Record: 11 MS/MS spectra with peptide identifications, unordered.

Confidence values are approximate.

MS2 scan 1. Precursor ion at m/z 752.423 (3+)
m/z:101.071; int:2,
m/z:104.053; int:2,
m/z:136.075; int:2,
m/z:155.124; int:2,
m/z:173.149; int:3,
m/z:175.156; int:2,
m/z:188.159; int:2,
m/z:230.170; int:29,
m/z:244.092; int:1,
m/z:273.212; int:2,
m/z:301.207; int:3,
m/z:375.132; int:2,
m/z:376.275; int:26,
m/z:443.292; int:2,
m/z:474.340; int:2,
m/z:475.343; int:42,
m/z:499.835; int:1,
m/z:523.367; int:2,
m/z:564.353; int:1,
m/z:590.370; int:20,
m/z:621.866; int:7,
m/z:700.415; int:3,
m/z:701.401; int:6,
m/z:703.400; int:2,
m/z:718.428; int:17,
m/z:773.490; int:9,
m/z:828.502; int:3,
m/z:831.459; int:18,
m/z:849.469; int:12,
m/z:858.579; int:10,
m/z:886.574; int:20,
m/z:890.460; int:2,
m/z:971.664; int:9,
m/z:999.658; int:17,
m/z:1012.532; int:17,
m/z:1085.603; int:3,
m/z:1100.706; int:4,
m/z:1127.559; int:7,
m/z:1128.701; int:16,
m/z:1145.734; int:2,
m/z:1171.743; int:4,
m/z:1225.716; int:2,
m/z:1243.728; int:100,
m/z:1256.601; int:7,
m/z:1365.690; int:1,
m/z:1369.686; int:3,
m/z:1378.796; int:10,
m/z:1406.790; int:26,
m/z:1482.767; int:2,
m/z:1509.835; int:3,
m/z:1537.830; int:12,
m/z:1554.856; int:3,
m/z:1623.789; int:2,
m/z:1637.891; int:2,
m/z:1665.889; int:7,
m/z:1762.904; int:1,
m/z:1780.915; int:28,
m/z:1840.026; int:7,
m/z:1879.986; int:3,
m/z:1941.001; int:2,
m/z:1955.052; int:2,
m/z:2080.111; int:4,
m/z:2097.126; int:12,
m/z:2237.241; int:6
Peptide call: (tmt)-ADK(tmt)LIEDYMQDVK(tmt)
How sure: confident
Other possibilities: none in contention
From protein: Glycine--tRNA ligase (glyQS, P67034); Location: 99-111; Species: Staphylococcus aureus
Peak assignments:
376.28	y(1)
475.34	y(2)
590.37	y(3)
718.43	y(4)
849.47	y(5)
1012.53	y(6)
1127.56	y(7)
1256.60	y(8)
1369.69	y(9)
1482.77	y(10)
1840.03	y(11)
1955.05	y(12)
301.21	b(1)
773.49	b(3)
886.57	b(4)
999.66	b(5)
1128.70	b(6)
1243.73	b(7)
1406.79	b(8)
1537.83	b(9)
1665.89	b(10)
1780.92	b(11)
1879.99	b(12)
700.42	y(4)-H2O
701.40	y(4)-NH3
831.46	y(5)-H2O
1225.72	b(7)-H2O
1762.90	b(11)-H2O
273.21	a(1)
858.58	a(4)
971.66	a(5)
1100.71	a(6)
1378.80	a(8)
1509.84	a(9)
1637.89	a(10)
244.09	int QD
375.13	int MQD
101.07	Q immonium
104.05	M immonium
136.08	Y immonium
230.17	cleaved tag

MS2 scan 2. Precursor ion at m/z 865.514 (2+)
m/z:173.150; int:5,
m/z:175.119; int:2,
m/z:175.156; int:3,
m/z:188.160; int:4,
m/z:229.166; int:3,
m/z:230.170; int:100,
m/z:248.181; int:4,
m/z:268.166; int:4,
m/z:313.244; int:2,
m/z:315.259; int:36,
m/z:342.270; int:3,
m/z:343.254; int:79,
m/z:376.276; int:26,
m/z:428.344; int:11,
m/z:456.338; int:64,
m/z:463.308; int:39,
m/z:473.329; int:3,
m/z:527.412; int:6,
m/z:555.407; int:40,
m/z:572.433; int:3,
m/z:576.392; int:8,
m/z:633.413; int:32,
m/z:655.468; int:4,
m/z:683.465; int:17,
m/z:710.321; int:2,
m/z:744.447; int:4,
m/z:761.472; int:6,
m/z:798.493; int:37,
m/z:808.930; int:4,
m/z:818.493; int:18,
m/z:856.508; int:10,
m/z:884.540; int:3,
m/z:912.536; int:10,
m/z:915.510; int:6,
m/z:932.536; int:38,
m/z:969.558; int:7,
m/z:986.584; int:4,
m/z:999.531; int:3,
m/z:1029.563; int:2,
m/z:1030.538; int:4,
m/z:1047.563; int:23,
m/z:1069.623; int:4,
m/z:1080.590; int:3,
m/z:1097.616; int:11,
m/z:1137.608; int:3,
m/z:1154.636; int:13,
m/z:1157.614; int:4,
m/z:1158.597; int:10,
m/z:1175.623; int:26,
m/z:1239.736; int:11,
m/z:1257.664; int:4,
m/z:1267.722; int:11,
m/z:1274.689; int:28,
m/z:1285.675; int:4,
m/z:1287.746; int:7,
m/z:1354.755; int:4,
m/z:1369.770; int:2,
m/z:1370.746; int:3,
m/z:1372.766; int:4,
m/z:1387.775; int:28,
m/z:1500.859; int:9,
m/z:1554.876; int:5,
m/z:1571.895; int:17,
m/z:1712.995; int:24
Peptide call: (tmt)-IIVQDNGQGISK(tmt)
How sure: confident
Other possibilities: none in contention
From protein: Sensor histidine kinase/phosphatase LytS (lytS, P60612); Location: 512-523; Species: Staphylococcus aureus
Peak assignments:
376.28	y(1)
463.31	y(2)
576.39	y(3)
633.41	y(4)
761.47	y(5)
818.49	y(6)
932.54	y(7)
1047.56	y(8)
1175.62	y(9)
1274.69	y(10)
1387.78	y(11)
343.25	b(1)
456.34	b(2)
555.41	b(3)
683.47	b(4)
798.49	b(5)
912.54	b(6)
969.56	b(7)
1097.62	b(8)
1154.64	b(9)
1267.72	b(10)
1354.76	b(11)
744.45	y(5)-NH3
915.51	y(7)-NH3
1029.56	y(8)-H2O
1030.54	y(8)-NH3
1157.61	y(9)-H2O
1158.60	y(9)-NH3
1257.66	y(10)-NH3
1369.77	y(11)-H2O
1370.75	y(11)-NH3
1080.59	b(8)-NH3
1137.61	b(9)-NH3
315.26	a(1)
428.34	a(2)
527.41	a(3)
655.47	a(4)
884.54	a(6)
1069.62	a(8)
856.51	precursor-H2O++
230.17	cleaved tag

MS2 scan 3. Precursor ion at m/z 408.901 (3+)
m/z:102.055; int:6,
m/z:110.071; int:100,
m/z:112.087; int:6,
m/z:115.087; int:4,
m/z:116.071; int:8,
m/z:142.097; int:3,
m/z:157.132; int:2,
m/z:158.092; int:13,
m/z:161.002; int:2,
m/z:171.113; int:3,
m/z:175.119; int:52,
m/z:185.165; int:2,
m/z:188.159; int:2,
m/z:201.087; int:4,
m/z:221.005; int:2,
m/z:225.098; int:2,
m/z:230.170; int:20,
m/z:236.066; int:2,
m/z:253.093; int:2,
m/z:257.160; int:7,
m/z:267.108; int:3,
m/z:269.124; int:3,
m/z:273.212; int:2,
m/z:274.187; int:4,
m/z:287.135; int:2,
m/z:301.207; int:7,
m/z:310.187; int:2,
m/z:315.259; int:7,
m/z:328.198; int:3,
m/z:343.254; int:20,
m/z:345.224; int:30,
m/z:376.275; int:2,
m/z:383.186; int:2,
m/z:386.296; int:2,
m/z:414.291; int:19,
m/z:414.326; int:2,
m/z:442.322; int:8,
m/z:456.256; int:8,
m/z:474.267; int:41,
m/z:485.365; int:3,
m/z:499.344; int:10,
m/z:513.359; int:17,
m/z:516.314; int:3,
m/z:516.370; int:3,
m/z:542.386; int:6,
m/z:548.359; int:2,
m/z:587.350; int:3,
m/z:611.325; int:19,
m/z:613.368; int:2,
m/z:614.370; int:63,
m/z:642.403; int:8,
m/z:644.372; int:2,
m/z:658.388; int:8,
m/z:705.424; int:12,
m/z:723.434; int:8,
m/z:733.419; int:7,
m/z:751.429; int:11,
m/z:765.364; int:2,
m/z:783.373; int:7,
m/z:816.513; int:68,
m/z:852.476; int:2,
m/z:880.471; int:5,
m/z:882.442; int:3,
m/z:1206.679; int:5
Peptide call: (tmt)-LVGDHEAVR
How sure: confident
Other possibilities: none in contention
From protein: Molybdopterin molybdenumtransferase (moeA, P65407); Location: 94-102; Species: Staphylococcus aureus
Peak assignments:
175.12	y(1)
274.19	y(2)
345.22	y(3)
474.27	y(4)
611.33	y(5)
783.37	y(7)
882.44	y(8)
343.25	b(1)
442.32	b(2)
499.34	b(3)
614.37	b(4)
751.43	b(5)
880.47	b(6)
158.09	y(1)-NH3
257.16	y(2)-NH3
328.20	y(3)-NH3
456.26	y(4)-H2O
765.36	y(7)-H2O
383.19	y(7)-H2O++
733.42	b(5)-H2O
315.26	a(1)
414.33	a(2)
723.43	a(5)
852.48	a(6)
171.11	int AV
201.09	int EA
225.10	int DH-CO
253.09	int DH
267.11	int HE
102.06	E immonium
110.07	H immonium
112.09	R-NH3 immonium
230.17	cleaved tag

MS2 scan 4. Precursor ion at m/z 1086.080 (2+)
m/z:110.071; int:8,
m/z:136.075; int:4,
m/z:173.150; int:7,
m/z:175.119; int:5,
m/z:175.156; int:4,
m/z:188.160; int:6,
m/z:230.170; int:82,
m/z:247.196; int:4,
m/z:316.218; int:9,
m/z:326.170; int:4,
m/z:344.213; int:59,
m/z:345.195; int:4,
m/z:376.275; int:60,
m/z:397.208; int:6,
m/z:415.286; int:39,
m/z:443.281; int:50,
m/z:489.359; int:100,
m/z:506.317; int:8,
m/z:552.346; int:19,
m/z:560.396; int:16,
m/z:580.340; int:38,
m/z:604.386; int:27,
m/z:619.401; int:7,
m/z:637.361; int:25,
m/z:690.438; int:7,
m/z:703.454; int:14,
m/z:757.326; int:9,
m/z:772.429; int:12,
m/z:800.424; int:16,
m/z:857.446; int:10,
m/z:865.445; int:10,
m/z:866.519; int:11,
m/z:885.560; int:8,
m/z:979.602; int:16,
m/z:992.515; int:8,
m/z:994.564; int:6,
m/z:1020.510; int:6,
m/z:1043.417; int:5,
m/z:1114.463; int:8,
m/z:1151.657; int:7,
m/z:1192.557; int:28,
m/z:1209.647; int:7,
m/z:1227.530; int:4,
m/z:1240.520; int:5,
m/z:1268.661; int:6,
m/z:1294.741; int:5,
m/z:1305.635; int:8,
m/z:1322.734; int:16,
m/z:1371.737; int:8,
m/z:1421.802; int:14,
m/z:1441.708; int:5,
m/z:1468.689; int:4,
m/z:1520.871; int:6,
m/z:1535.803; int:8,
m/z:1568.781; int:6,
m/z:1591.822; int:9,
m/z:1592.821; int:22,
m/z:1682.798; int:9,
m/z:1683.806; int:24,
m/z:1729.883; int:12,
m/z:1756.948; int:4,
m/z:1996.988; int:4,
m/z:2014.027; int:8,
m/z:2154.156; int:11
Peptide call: (tmt)-NVHGYGYGDLYVDIK(tmt)
How sure: confident
Other possibilities: none in contention
From protein: Chaperone protein DnaJ (dnaJ, P45555); Location: 321-335; Species: Staphylococcus aureus
Peak assignments:
376.28	y(1)
489.36	y(2)
604.39	y(3)
703.45	y(4)
866.52	y(5)
979.60	y(6)
1151.66	y(8)
1371.74	y(10)
1591.82	y(12)
344.21	b(1)
443.28	b(2)
580.34	b(3)
637.36	b(4)
800.42	b(5)
857.45	b(6)
1020.51	b(7)
1192.56	b(9)
1305.64	b(10)
1682.80	b(13)
316.22	a(1)
415.29	a(2)
552.35	a(3)
772.43	a(5)
992.52	a(7)
110.07	H immonium
136.08	Y immonium
230.17	cleaved tag

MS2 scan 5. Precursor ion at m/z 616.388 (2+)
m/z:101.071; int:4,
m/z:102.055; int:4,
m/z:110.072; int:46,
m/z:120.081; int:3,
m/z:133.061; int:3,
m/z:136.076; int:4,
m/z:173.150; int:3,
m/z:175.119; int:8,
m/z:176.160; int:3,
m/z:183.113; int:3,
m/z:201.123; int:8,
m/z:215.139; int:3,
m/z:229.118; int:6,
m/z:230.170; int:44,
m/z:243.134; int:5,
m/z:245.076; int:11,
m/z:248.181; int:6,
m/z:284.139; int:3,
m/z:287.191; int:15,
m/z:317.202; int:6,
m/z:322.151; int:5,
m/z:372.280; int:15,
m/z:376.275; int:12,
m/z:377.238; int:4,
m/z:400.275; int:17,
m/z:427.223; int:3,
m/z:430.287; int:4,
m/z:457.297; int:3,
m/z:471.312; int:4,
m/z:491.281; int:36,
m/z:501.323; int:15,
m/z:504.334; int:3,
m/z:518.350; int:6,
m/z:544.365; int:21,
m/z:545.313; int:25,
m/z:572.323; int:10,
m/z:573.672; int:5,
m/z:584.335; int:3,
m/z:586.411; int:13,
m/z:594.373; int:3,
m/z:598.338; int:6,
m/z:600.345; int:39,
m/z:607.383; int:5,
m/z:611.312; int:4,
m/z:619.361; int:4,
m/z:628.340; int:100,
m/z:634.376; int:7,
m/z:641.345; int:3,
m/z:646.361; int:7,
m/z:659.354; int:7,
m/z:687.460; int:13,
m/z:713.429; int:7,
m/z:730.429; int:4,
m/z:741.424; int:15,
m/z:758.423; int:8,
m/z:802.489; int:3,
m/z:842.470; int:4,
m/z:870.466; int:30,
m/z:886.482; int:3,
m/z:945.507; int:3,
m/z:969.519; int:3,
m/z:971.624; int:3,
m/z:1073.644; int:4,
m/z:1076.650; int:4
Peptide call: (tmt)-SLDTPIK(tmt)
How sure: confident
Other possibilities: none in contention
Peak assignments:
376.28	y(1)
586.41	y(3)
687.46	y(4)
802.49	y(5)
317.20	b(1)
430.29	b(2)
545.31	b(3)
646.36	b(4)
607.38	precursor-H2O++
230.17	cleaved tag

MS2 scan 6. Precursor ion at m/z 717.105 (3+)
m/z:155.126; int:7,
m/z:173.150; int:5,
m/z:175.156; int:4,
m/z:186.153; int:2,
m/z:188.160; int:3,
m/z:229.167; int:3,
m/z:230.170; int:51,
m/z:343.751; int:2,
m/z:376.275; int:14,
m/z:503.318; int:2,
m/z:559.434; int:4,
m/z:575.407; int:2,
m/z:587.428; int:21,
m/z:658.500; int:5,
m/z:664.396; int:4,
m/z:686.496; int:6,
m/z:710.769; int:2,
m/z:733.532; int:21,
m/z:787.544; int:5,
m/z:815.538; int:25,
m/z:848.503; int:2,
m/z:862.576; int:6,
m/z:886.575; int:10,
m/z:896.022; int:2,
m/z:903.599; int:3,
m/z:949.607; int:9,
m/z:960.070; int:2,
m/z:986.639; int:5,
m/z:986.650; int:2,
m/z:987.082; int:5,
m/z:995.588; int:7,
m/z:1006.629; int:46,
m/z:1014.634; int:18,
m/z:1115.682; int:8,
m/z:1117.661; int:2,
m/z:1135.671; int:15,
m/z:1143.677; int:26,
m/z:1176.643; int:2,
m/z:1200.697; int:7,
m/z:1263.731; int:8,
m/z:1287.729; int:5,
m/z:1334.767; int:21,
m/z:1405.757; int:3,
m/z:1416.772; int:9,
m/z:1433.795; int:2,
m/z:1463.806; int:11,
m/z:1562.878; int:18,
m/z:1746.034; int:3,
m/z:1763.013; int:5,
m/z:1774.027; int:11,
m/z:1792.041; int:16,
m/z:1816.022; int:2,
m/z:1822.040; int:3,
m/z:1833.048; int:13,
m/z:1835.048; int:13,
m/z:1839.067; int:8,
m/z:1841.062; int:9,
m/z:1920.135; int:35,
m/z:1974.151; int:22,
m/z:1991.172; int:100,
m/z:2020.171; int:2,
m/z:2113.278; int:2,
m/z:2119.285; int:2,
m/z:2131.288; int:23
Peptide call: (tmt)-K(tmt)VEAQEGSEK(tmt)K(tmt)
How sure: confident
Other possibilities: none in contention
From protein: Small ribosomal subunit protein uS19 (rpsS, P66493); Location: 18-28; Species: Staphylococcus aureus
Peak assignments:
376.28	y(1)
733.53	y(2)
862.58	y(3)
949.61	y(4)
1006.63	y(5)
1135.67	y(6)
1263.73	y(7)
1334.77	y(8)
1463.81	y(9)
1562.88	y(10)
587.43	b(1)
686.50	b(2)
343.75	b(2)++
815.54	b(3)
886.58	b(4)
1014.63	b(5)
1143.68	b(6)
1200.70	b(7)
1287.73	b(8)
1416.77	b(9)
1774.03	b(10)
1117.66	y(6)-H2O
559.43	a(1)
658.50	a(2)
787.54	a(3)
986.64	a(5)
1115.68	a(6)
1746.03	a(10)
230.17	cleaved tag

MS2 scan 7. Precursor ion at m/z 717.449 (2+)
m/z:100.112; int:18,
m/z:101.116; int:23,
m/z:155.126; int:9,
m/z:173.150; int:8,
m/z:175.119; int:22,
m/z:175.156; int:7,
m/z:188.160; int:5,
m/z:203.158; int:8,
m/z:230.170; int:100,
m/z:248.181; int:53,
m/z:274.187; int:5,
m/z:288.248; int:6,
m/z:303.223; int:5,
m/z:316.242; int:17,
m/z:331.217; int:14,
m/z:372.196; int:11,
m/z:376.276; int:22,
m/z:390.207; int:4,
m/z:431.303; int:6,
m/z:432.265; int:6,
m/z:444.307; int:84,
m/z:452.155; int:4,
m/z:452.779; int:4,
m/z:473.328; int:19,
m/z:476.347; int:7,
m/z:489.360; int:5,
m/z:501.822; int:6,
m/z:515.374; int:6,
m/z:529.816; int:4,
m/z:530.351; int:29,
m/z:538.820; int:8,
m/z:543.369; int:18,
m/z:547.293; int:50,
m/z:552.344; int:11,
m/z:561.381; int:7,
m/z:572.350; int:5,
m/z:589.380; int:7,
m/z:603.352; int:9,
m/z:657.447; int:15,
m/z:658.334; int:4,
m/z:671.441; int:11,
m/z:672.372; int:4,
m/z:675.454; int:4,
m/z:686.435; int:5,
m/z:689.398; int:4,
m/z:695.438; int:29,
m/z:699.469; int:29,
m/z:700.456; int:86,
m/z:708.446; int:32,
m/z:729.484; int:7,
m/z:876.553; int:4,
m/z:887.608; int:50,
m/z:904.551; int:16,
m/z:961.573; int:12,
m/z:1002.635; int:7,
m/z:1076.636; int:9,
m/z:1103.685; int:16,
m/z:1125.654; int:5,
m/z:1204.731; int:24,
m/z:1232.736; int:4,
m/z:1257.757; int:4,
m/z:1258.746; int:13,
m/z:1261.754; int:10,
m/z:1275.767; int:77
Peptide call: (tmt)-TTDK(tmt)GPK(tmt)
How sure: confident
Other possibilities: none in contention
From protein: Regulatory protein RecX (recX, P66002); Location: 123-129; Species: Staphylococcus aureus
Peak assignments:
376.28	y(1)
473.33	y(2)
530.35	y(3)
887.61	y(4)
444.31	y(4)++
1002.64	y(5)
501.82	y(5)++
1103.69	y(6)
552.34	y(6)++
331.22	b(1)
432.27	b(2)
547.29	b(3)
904.55	b(4)
452.78	b(4)++
961.57	b(5)
529.82	b(6)++
303.22	a(1)
876.55	a(4)
708.45	precursor-H2O++
230.17	cleaved tag

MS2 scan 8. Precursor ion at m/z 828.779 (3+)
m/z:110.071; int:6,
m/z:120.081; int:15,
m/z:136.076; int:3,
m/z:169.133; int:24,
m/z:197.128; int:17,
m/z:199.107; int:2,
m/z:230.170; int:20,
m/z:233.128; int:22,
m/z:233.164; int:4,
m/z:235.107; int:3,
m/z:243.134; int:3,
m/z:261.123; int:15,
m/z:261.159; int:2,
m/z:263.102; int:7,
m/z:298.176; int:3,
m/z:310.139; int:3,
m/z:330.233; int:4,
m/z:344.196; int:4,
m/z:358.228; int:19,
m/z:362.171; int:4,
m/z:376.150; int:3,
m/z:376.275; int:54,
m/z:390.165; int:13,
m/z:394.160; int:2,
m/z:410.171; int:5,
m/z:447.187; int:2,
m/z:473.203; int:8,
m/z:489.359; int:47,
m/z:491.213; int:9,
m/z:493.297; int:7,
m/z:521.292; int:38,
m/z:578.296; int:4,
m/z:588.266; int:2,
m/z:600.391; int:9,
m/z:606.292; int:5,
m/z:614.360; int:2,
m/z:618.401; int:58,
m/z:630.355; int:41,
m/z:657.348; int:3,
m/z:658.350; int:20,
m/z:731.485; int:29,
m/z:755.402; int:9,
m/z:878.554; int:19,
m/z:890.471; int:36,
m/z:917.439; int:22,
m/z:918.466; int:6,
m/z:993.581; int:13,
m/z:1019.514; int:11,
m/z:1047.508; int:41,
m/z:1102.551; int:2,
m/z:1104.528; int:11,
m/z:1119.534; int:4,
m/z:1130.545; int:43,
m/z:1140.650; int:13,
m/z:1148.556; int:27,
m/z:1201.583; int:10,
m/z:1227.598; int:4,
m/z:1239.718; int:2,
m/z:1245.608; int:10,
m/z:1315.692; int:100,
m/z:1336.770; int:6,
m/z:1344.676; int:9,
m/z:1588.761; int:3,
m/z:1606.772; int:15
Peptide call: (tmt)-QYHPYETPVFDFIEIK(tmt)
How sure: confident
Other possibilities: none in contention
From protein: GTP cyclohydrolase 1 type 2 homolog (SAV1559, P67272); Location: 216-231; Species: Staphylococcus aureus
Peak assignments:
376.28	y(1)
489.36	y(2)
618.40	y(3)
731.49	y(4)
878.55	y(5)
993.58	y(6)
1140.65	y(7)
1239.72	y(8)
1336.77	y(9)
358.23	b(1)
521.29	b(2)
658.35	b(3)
755.40	b(4)
918.47	b(5)
1047.51	b(6)
1148.56	b(7)
1245.61	b(8)
1344.68	b(9)
1606.77	b(11)
600.39	y(3)-H2O
1130.55	b(7)-H2O
1227.60	b(8)-H2O
1588.76	b(11)-H2O
330.23	a(1)
493.30	a(2)
630.36	a(3)
890.47	a(5)
1019.51	a(6)
169.13	int PV-CO
197.13	int PV
199.11	int TP
233.13	int PY-CO
233.16	int FI-CO
235.11	int FD-CO
243.13	int IE
261.12	int PY
261.16	int FI
263.10	int FD
298.18	int TPV
344.20	int PVF
362.17	int VFD
376.15	int YET-H2O
390.17	int PYE
394.16	int YET
410.17	int FDF
491.21	int PYET
588.27	int PYETP
606.29	int PVFDF
110.07	H immonium
120.08	F immonium
136.08	Y immonium
230.17	cleaved tag

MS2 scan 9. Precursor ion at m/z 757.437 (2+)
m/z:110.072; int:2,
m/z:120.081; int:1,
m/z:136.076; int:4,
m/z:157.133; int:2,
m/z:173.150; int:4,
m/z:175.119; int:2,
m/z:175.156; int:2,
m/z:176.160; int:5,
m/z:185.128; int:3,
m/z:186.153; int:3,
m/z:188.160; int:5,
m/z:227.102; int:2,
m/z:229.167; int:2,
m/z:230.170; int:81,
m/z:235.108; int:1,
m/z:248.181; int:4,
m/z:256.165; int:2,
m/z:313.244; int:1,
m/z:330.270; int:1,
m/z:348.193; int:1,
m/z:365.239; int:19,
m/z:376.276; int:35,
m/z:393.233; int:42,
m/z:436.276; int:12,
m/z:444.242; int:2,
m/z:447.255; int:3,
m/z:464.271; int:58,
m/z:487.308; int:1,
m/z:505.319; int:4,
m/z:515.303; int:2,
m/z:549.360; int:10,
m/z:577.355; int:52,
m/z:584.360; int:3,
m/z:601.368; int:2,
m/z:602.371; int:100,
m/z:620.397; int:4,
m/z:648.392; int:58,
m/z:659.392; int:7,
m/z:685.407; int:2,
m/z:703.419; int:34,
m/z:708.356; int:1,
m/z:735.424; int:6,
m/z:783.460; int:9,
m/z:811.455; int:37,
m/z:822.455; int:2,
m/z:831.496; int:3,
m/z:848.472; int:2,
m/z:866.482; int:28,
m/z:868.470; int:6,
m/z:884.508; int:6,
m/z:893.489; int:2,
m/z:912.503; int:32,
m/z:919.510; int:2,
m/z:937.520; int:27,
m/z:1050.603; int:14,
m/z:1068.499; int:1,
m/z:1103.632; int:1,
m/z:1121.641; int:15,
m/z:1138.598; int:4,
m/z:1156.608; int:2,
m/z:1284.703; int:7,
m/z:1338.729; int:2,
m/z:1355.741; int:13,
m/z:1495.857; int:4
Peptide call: (tmt)-YALAYTPEK(tmt)
How sure: confident
Other possibilities: none in contention
From protein: Coenzyme A disulfide reductase (cdr, Q99VC0); Location: 58-66; Species: Staphylococcus aureus
Peak assignments:
376.28	y(1)
505.32	y(2)
602.37	y(3)
703.42	y(4)
866.48	y(5)
937.52	y(6)
1050.60	y(7)
1121.64	y(8)
393.23	b(1)
464.27	b(2)
577.36	b(3)
648.39	b(4)
811.46	b(5)
912.50	b(6)
1138.60	b(8)
487.31	y(2)-H2O
584.36	y(3)-H2O
685.41	y(4)-H2O
848.47	y(5)-H2O
919.51	y(6)-H2O
1103.63	y(8)-H2O
365.24	a(1)
436.28	a(2)
549.36	a(3)
620.40	a(4)
783.46	a(5)
884.51	a(6)
157.13	int AL-CO
185.13	int AL
227.10	int PE
235.11	int AY
256.17	int ALA
348.19	int LAY
136.08	Y immonium
230.17	cleaved tag

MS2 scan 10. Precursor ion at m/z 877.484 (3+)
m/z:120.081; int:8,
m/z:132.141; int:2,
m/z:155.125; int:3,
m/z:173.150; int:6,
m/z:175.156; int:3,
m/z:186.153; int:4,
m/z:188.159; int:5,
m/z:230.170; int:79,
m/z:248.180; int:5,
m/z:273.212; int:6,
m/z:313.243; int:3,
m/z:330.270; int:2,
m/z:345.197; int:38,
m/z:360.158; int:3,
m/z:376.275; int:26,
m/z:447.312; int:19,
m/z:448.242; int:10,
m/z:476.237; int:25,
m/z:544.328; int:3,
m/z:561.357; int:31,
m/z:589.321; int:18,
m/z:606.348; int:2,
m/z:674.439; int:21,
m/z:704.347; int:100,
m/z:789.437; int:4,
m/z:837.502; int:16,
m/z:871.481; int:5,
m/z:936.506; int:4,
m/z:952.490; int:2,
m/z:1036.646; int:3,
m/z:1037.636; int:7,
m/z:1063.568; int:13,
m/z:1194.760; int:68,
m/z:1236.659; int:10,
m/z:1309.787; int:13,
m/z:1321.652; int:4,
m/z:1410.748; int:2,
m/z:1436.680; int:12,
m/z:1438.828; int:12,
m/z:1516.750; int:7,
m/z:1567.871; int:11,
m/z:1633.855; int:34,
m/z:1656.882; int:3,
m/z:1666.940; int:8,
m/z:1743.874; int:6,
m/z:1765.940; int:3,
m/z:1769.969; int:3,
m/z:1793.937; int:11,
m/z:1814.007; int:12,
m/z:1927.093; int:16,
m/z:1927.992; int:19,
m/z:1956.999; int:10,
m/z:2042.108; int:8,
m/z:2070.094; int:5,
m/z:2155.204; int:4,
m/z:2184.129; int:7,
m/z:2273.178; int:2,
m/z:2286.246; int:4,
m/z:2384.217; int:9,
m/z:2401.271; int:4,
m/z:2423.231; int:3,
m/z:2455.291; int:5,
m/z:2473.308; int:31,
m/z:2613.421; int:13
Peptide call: (tmt)-DMLDIFVEEDK(tmt)YINAK(tmt)
How sure: confident
Other possibilities: none in contention
Peak assignments:
376.28	y(1)
447.31	y(2)
561.36	y(3)
674.44	y(4)
837.50	y(5)
1194.76	y(6)
1309.79	y(7)
1438.83	y(8)
1567.87	y(9)
1666.94	y(10)
1814.01	y(11)
1927.09	y(12)
2042.11	y(13)
2155.20	y(14)
2286.25	y(15)
345.20	b(1)
476.24	b(2)
589.32	b(3)
704.35	b(4)
1063.57	b(7)
1321.65	b(9)
1436.68	b(10)
1793.94	b(11)
1957.00	b(12)
2070.09	b(13)
2184.13	b(14)
544.33	y(3)-NH3
448.24	a(2)
1765.94	a(11)
871.48	precursor-H2O+++
360.16	int MLD
120.08	F immonium
230.17	cleaved tag

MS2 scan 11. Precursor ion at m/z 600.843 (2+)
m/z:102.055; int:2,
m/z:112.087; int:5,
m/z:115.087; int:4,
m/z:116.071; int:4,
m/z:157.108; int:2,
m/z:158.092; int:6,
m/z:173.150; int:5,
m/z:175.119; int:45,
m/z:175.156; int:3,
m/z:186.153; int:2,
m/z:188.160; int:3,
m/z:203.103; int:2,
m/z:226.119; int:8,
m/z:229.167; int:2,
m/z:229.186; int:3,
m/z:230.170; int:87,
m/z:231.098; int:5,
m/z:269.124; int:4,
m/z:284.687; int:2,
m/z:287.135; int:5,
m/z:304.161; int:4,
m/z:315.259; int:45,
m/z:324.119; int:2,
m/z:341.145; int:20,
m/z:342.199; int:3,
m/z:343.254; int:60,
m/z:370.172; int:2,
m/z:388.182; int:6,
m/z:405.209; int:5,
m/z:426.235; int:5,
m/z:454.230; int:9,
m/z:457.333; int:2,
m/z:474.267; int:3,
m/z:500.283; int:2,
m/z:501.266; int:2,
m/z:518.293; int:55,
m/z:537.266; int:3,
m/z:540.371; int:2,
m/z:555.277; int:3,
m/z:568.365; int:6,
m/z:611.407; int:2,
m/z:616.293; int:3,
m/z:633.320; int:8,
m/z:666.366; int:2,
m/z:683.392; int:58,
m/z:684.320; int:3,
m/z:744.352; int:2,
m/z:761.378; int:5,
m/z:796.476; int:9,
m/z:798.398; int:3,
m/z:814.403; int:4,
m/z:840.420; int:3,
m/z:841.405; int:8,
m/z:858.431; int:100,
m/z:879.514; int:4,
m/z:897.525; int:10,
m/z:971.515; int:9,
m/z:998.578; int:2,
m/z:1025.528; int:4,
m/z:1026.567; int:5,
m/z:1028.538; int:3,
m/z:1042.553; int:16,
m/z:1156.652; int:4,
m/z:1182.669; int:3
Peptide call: (tmt)-LPQDITER
How sure: confident
Other possibilities: none in contention
From protein: Uracil phosphoribosyltransferase (upp, P67395); Location: 118-125; Species: Staphylococcus aureus
Peak assignments:
175.12	y(1)
304.16	y(2)
405.21	y(3)
518.29	y(4)
633.32	y(5)
761.38	y(6)
858.43	y(7)
343.25	b(1)
568.37	b(3)
683.39	b(4)
796.48	b(5)
897.53	b(6)
1026.57	b(7)
157.11	y(1)-H2O
158.09	y(1)-NH3
287.14	y(2)-NH3
388.18	y(3)-NH3
500.28	y(4)-H2O
501.27	y(4)-NH3
616.29	y(5)-NH3
744.35	y(6)-NH3
840.42	y(7)-H2O
841.41	y(7)-NH3
666.37	b(4)-NH3
879.51	b(6)-H2O
315.26	a(1)
540.37	a(3)
998.58	a(7)
203.10	int TE-CO
226.12	int PQ
231.10	int TE
341.15	int PQD
454.23	int PQDI
555.28	int PQDIT
684.32	int PQDITE
102.06	E immonium
112.09	R-NH3 immonium
230.17	cleaved tag

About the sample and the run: The sample was sourced from Staphylococcus aureus. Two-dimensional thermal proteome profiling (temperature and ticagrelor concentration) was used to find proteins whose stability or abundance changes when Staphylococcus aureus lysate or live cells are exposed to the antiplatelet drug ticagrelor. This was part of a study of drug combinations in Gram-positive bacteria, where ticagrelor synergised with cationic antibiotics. The digest was prepared with trypsin. The data come from Q Exactive.